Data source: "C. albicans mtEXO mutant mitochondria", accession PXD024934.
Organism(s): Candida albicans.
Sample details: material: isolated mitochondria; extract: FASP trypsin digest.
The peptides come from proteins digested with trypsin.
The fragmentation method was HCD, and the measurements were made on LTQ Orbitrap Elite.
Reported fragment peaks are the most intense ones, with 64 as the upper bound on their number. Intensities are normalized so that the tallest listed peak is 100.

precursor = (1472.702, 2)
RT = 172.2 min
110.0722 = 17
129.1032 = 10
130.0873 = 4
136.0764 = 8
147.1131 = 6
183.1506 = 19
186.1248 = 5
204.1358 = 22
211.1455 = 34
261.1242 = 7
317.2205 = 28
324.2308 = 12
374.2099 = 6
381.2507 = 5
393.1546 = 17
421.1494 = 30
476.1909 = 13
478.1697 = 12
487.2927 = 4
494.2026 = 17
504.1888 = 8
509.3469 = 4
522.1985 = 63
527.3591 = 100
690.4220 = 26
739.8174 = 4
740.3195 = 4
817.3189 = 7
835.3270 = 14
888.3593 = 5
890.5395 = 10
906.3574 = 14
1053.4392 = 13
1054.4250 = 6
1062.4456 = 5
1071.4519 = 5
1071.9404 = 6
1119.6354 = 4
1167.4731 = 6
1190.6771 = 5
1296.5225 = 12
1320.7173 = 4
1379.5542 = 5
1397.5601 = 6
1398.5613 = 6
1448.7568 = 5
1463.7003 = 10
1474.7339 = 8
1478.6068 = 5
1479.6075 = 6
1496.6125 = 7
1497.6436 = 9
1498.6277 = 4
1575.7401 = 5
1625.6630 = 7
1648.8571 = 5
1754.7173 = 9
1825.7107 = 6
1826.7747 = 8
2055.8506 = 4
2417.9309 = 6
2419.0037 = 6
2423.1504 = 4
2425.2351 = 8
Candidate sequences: {"EN[Ammonia-loss]GHTPSEAFNETVEEATQSLYPLIGK": "likely"}
Peak labels:
110.0722 = 17 = immonium H
129.1032 = 10 = y1-H2O
130.0873 = 4 = y1-NH3
136.0764 = 8 = immonium Y
147.1131 = 6 = y1
183.1506 = 19 = int(PL-CO)
186.1248 = 5 = y2-H2O
204.1358 = 22 = y2
211.1455 = 34 = int(PL)
261.1242 = 7 = int(YP)
317.2205 = 28 = y3
324.2308 = 12 = int(PLI)
374.2099 = 6 = int(LYP)
381.2507 = 5 = int(PLIG)
393.1546 = 17 = a4
421.1494 = 30 = b4
476.1909 = 13 = ?
478.1697 = 12 = ?
487.2927 = 4 = int(LYPL)
494.2026 = 17 = a5
504.1888 = 8 = b5-H2O
509.3469 = 4 = ?
522.1985 = 63 = b5
527.3591 = 100 = y5
690.4220 = 26 = y6
739.8174 = 4 = b14-H2O++
740.3195 = 4 = b14-NH3++
817.3189 = 7 = b8-H2O
835.3270 = 14 = b8
888.3593 = 5 = b9-H2O
890.5395 = 10 = y8
906.3574 = 14 = b9
1053.4392 = 13 = b10
1054.4250 = 6 = ?
1062.4456 = 5 = b20-H2O++
1071.4519 = 5 = b20++
1071.9404 = 6 = ?
1119.6354 = 4 = y10
1167.4731 = 6 = b11
1190.6771 = 5 = y11
1296.5225 = 12 = b12
1320.7173 = 4 = ?
1379.5542 = 5 = b13-H2O
1397.5601 = 6 = b13
1398.5613 = 6 = b13 iso1
1448.7568 = 5 = y13
1463.7003 = 10 = prec-H2O++
1474.7339 = 8 = ?
1478.6068 = 5 = b14-H2O
1479.6075 = 6 = b14-NH3
1496.6125 = 7 = b14
1497.6436 = 9 = ?
1498.6277 = 4 = ?
1575.7401 = 5 = ?
1625.6630 = 7 = b15
1648.8571 = 5 = y15
1754.7173 = 9 = b16
1825.7107 = 6 = ?
1826.7747 = 8 = ?
2055.8506 = 4 = ?
2417.9309 = 6 = ?
2419.0037 = 6 = ?
2423.1504 = 4 = y22
2425.2351 = 8 = ?